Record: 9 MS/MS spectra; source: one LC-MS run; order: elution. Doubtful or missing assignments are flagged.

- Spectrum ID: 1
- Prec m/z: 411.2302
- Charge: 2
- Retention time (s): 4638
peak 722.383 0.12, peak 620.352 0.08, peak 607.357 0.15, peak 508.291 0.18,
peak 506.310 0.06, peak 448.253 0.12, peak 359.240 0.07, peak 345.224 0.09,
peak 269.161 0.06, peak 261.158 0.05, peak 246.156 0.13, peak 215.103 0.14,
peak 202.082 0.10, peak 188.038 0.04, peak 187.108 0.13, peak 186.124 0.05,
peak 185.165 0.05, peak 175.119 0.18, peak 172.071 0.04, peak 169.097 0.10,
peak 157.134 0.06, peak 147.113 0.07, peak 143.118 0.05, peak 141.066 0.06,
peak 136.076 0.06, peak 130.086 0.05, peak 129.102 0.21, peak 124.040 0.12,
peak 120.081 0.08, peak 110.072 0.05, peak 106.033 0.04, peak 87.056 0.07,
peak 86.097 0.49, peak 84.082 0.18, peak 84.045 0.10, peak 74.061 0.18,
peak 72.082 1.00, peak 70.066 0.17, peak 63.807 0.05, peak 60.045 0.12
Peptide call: VDVYVAR [0.99]
PTMs: none
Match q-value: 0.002
Peak identities:
y1 175.119
y2 246.156
y3 345.224
y4 508.291
y5 607.357
y6 722.383
b2 215.103
a2 187.108
V immonium 72.082
Y immonium 136.076

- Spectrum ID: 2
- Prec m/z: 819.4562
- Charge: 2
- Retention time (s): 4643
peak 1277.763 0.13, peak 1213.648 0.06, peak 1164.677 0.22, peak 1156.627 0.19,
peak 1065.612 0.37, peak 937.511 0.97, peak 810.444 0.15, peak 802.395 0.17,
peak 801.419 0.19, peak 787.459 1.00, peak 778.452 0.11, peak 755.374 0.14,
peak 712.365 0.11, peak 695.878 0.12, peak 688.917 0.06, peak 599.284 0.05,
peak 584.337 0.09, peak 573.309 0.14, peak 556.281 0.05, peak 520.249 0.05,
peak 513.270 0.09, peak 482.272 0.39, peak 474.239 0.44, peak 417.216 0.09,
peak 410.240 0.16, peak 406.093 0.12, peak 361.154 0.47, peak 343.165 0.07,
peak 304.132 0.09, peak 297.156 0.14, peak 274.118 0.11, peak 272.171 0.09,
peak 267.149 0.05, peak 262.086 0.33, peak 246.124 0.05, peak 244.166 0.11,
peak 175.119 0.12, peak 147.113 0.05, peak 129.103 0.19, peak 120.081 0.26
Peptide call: (+57.02)-GM(+15.99)VLVKPGSITPHTK [0.85]; else anything else [0.15]
PTMs: carbamidomethylation on the N-terminus and oxidation on M2
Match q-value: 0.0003
Peak identities:
y1 147.113
y4 482.272
y9 937.511
y10 1065.612
y11 1164.677
y12 1277.763
y13^2+ 688.917
b2 262.086
b3 361.154
b4 474.239
b5 573.309
b11 1156.627
b13^2+ 695.878
y1-H2O 129.103
b3-CH4SO 297.156
b4-CH4SO 410.240
precursor-CH4SO^2+ 787.459
precursor-H2O^2+ 810.444

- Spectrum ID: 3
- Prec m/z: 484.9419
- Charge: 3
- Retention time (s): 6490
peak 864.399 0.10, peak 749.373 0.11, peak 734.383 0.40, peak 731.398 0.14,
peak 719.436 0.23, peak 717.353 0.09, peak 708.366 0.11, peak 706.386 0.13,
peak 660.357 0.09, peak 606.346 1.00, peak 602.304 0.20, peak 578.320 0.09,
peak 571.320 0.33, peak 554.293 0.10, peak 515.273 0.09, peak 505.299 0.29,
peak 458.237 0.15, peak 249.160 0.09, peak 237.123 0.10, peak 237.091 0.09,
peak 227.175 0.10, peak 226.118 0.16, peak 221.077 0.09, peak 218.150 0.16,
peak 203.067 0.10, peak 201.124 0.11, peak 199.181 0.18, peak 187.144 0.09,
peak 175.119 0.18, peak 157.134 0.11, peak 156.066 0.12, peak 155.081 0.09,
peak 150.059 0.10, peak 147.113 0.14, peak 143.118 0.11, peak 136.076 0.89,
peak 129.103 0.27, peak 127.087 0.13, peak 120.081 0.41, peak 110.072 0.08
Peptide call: (+57.02)-GKISGAYITSSLAK [0.20]; else GK(+57.02)ISGAYITSSLAK [0.15]; else anything else [0.65]
Peak identities under the best match:
y1 147.113
y2 218.150
y5 505.299
y6 606.346
y7 719.436
b6 571.320
b7 734.383
y1-H2O 129.103
y2-NH3 201.124
b2-NH3 226.118
b6-NH3 554.293
b7-NH3 717.353
a7 706.386
Y immonium 136.076

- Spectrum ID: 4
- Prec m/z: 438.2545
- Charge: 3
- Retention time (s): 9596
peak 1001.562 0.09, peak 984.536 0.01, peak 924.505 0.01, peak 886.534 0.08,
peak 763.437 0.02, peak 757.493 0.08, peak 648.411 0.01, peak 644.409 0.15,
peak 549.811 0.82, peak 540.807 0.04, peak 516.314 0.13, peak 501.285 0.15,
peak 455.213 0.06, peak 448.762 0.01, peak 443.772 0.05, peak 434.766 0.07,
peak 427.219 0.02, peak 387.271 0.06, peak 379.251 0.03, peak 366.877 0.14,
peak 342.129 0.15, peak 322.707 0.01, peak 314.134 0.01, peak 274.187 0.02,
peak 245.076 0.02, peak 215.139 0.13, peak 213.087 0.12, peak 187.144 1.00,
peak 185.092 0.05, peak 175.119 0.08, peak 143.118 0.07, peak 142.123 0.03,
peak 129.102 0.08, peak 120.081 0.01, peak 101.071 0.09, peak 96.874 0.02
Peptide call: TLPDELKELVR [0.99]
PTMs: none
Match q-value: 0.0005
Peak identities:
y1 175.119
y2 274.187
y3 387.271
y4 516.314
y5 644.409
y5^2+ 322.707
y6 757.493
y6^2+ 379.251
y7 886.534
y7^2+ 443.772
y8 1001.562
y8^2+ 501.285
y9^2+ 549.811
y9^3+ 366.877
b2 215.139
b4 427.219
y7-H2O^2+ 434.766
y8-NH3 984.536
y9-H2O^2+ 540.807
a2 187.144
int(PD-CO) 185.092
int(PD) 213.087
int(DE) 245.076
int(PDE) 342.129
int(LPDE) 455.213

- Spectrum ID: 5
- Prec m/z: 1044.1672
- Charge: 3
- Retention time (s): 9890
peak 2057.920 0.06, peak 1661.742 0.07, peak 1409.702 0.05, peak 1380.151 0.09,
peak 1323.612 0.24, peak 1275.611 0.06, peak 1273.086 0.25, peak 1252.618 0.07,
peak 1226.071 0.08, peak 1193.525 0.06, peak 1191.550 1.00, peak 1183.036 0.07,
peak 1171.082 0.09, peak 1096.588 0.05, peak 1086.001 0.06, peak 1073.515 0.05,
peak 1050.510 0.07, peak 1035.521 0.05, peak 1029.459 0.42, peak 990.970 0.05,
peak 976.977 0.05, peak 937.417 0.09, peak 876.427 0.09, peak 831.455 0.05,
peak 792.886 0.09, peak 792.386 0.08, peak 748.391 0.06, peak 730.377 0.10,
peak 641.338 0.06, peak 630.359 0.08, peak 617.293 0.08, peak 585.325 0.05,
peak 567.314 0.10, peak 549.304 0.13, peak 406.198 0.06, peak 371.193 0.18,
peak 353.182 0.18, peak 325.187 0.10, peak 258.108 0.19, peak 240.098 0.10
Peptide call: EQLLTYPNLPSPDC(+57.02)PEGKDETDNVELR picked at isotope +1 [0.90]
PTMs: carbamidomethylation on C14
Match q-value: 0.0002
Peak identities:
y5 630.359
y11 1275.611
y14 1661.742
y16^2+ 937.417
y18 2057.920
y18^2+ 1029.459
y19^2+ 1086.001
y21^2+ 1191.550
y22^2+ 1273.086
y23^2+ 1323.612
y24^2+ 1380.151
b2 258.108
b3 371.193
b5 585.325
b6 748.391
y21-NH3^2+ 1183.036
b2-H2O 240.098
b3-H2O 353.182
b5-H2O 567.314
b6-H2O 730.377
int(PNL) 325.187

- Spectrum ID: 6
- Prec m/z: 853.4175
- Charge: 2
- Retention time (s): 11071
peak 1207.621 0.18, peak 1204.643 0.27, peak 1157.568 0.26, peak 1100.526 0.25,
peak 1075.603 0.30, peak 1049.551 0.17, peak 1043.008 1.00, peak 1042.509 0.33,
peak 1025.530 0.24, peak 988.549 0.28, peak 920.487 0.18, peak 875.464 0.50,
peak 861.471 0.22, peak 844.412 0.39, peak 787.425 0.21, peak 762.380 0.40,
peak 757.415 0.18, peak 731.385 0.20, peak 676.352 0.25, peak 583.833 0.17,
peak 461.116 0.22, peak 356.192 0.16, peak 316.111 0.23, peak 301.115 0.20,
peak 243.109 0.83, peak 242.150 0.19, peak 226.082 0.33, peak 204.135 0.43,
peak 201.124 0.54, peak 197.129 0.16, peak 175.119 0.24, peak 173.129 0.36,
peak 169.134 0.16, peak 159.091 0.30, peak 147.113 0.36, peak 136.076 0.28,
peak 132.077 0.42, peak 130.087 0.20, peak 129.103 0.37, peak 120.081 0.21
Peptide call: EDAWETLK(+57.02)TELEGK [0.75]; else anything else [0.25]
Peak identities:
y1 147.113
y2 204.135
y6 676.352
y7 861.471
y9 1075.603
y10 1204.643
y12^2+ 731.385
b3 316.111
y1-H2O 129.103
y1-NH3 130.087
precursor-H2O^2+ 844.412
W immonium 159.091

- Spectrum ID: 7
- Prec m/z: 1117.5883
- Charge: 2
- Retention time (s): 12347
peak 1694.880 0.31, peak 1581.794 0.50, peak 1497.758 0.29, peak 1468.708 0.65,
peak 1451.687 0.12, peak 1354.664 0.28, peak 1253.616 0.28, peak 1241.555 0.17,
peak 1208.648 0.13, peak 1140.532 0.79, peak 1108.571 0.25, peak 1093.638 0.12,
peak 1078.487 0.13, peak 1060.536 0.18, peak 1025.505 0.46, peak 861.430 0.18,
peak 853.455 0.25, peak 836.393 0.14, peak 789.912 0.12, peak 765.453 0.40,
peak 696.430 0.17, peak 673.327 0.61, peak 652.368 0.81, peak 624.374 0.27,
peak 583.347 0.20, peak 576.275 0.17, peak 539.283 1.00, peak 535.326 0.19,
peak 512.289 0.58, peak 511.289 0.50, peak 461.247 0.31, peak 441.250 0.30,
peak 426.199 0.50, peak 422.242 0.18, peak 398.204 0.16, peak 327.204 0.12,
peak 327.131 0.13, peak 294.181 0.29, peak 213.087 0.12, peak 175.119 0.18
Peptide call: LAGVLDFNRLTTAGPAADFQR picked at isotope +1 [0.50]; else EALRLLAEEGLDQAWARHR [0.15]; else LAGVLDFN(+0.98)RLTTAGPAADFQR [0.05]; else anything else [0.30]
Peak identities under the best match:
y1 175.119
y8 861.430
y20^2+ 1060.536
precursor-NH3^2+ 1108.571

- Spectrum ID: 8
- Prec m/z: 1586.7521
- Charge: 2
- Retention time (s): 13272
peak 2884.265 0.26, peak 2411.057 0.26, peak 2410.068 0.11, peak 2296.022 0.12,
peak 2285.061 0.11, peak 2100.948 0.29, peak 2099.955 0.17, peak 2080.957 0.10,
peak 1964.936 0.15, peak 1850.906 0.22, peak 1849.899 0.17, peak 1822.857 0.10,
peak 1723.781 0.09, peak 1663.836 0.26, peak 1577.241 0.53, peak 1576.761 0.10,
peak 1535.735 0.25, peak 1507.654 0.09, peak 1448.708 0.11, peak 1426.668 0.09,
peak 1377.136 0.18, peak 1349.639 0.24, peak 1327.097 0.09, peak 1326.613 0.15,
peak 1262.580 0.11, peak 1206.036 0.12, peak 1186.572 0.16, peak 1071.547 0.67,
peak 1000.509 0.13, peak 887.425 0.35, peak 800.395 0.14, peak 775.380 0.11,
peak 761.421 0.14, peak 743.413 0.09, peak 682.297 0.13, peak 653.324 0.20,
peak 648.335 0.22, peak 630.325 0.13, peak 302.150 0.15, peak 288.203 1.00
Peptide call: ATFVTGAIN(+0.98)SEDDADKSVYDALSFSYDLR picked at isotope +1 [0.90]
PTMs: deamidation on N9
Peak identities:
y2 288.203
y5 653.324
y6 800.395
y7 887.425
y8 1000.509
y9 1071.547
y10 1186.572
y11 1349.639
y12 1448.708
y13 1535.735
y14 1663.836
y16 1849.899
y17 1964.936
y20 2296.022
y21 2411.057
y21^2+ 1206.036
y22^2+ 1262.580
y24^2+ 1326.613
y25^2+ 1377.136
y26^2+ 1426.668
b7 648.335
b8 761.421
b17 1723.781
b18 1822.857
b20 2100.948
b22 2285.061
b27 2884.265
b3-H2O 302.150
b7-H2O 630.325
b8-H2O 743.413
precursor-H2O^2+ 1577.241
y16 isotope 1850.906

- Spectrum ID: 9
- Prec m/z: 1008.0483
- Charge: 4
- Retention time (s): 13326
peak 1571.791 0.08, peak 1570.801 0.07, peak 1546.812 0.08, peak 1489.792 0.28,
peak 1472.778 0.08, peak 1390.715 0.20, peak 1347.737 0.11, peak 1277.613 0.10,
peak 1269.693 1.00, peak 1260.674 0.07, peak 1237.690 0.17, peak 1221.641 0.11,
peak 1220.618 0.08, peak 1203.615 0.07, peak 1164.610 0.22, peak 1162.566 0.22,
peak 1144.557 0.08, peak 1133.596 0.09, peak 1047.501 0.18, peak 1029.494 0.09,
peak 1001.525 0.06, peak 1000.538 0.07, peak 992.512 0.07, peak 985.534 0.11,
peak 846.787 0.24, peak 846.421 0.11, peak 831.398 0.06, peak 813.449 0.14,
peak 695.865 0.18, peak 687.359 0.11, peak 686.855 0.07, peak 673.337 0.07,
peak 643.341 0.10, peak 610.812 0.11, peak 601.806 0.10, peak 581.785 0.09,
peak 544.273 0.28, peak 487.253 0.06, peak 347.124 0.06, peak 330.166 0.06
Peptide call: VLN(+0.98)GLKETYNSLGVPIGATVQAIQAM(+15.99)KEVTAGLVGPDAGK picked at isotope +2 [0.80]; else VLNGLKETYN(+0.98)SLGVPIGATVQAIQAM(+15.99)KEVTAGLVGPDAGK picked at isotope +2 [0.10]
Peak identities under the best match:
y5 487.253
y6 544.273
y7 643.341
y9 813.449
y11 985.534
y20^2+ 1000.538
y24^2+ 1164.610
y26^2+ 1269.693
y26^3+ 846.787
y28^2+ 1347.737
b10 1133.596
b11 1220.618
b11^2+ 610.812
b13 1390.715
b13^2+ 695.865
b14 1489.792
y26-CH4SO^2+ 1237.690
y26-H2O^2+ 1260.674
b9-H2O 1001.525
b11-H2O^2+ 601.806
b13-H2O^2+ 686.855
b13-NH3^2+ 687.359
b14-NH3 1472.778
int(EVT) 330.166

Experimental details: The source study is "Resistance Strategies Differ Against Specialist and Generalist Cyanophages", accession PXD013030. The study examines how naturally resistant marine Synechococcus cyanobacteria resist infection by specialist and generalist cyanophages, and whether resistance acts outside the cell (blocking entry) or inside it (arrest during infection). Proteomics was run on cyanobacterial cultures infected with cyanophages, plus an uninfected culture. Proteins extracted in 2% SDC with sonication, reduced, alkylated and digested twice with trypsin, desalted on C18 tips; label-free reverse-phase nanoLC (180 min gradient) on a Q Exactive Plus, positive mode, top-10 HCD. Recorded for this sample: organism: Synechococcus; treatment: cyanophage infection. Digestion was done with trypsin. Fragmentation method: HCD.